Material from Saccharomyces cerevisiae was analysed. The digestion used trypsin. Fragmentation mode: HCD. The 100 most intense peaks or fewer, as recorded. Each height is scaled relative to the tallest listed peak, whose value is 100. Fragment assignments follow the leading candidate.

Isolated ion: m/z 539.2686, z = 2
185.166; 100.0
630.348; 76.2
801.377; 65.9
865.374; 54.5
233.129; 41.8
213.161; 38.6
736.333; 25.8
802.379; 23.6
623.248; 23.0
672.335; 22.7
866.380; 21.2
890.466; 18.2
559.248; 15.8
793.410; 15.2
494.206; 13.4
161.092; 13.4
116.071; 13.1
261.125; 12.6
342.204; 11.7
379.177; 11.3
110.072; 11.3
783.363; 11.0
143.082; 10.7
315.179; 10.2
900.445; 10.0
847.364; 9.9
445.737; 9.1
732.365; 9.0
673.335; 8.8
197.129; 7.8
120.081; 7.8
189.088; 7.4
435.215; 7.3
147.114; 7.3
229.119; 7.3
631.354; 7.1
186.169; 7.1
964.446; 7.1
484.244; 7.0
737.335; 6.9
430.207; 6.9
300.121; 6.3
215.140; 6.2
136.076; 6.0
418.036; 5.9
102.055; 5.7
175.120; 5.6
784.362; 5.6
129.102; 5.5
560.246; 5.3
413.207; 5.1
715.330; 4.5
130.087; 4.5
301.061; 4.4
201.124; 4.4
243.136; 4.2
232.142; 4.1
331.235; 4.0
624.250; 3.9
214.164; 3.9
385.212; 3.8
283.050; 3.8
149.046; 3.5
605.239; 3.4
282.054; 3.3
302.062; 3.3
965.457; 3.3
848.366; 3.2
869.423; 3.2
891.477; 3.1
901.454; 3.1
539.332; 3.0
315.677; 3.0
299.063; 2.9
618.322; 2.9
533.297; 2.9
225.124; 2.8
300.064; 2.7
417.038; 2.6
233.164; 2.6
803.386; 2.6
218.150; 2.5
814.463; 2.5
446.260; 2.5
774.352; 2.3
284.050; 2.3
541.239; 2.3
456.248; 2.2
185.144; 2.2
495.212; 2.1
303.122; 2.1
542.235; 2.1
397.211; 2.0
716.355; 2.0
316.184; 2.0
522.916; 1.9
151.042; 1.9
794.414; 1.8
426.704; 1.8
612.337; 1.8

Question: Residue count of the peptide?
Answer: The peptide is 9 residues long.

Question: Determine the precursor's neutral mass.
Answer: Take the m/z, subtract 1.00728, multiply what remains by 2, and you get 1076.523 Da.

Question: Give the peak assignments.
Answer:
- 175.120: y(1) +R
- 232.142: y(2) +G
- 379.177: y(3) +M[Oxidation]
- 494.206: y(4) +D
- 623.248: y(5) +E
- 736.333: y(6) +L
- 865.374: y(7) +E
- 964.446: y(8) +V
- 213.161: b(2) +LV
- 342.204: b(3) +E
- 315.179: y(3)-CH4SO
- 430.207: y(4)-CH4SO
- 559.248: y(5)-CH4SO
- 605.239: y(5)-H2O
- 303.122: y(5)-H2O++
- 672.335: y(6)-CH4SO
- 801.377: y(7)-CH4SO
- 847.364: y(7)-H2O
- 900.445: y(8)-CH4SO
- 185.166: a(2)
- 102.055: imm E
- 186.169: a(2) M+1
- 214.164: b(2) M+1
- 316.184: y(3)-CH4SO M+1
- 495.212: y(4) M+1
- 624.250: y(5) M+1
- 673.335: y(6)-CH4SO M+1
- 737.335: y(6) M+1
- 802.379: y(7)-CH4SO M+1
- 803.386: y(7)-CH4SO M+2
- 848.366: y(7)-H2O M+1
- 866.380: y(7) M+1
- 901.454: y(8)-CH4SO M+1
- 965.457: y(8) M+1

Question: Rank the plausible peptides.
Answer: LVELEDM[Oxidation]GR
Conf.: 0.99

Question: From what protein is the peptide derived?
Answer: Mitochondrial-processing peptidase subunit alpha (MAS2, P11914), residues 386 to 394.

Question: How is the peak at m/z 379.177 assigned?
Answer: The peak at m/z 379.177 comes from y(3), that is, the last 3 residues (MGR), charge 1+.